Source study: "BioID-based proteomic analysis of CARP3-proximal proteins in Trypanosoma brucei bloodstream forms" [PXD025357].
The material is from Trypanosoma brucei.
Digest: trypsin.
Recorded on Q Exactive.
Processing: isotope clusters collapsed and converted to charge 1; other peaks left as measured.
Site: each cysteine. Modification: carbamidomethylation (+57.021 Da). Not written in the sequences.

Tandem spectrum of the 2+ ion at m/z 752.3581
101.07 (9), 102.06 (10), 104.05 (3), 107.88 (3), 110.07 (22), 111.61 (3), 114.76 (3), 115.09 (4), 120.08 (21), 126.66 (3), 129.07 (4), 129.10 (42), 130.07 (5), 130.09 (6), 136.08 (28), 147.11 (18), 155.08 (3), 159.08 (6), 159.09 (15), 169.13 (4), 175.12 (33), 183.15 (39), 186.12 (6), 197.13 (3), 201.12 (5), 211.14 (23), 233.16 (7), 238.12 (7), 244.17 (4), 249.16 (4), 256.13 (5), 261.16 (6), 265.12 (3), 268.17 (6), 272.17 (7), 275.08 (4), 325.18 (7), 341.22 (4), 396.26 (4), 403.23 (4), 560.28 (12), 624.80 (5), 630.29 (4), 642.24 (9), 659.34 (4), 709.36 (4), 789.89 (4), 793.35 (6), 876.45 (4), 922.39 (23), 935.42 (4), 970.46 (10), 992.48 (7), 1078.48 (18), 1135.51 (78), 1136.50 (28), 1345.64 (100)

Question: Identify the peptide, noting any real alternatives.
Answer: {"GTPLGGVECTELDR": "99%"}

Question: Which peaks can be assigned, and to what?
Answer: 175.12 y1; 403.23 y3; 793.35 y6; 922.39 y7; 1078.48 y9; 1135.51 y10; 624.80 y11^2+; 1345.64 y12; 159.08 b2; 256.13 b3; 238.12 b3-H2O; 183.15 PL-CO internal; 211.14 PL internal; 268.17 PLG internal; 325.18 PLGG internal; 102.06 imm(E)

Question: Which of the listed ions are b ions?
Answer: b2 and b3.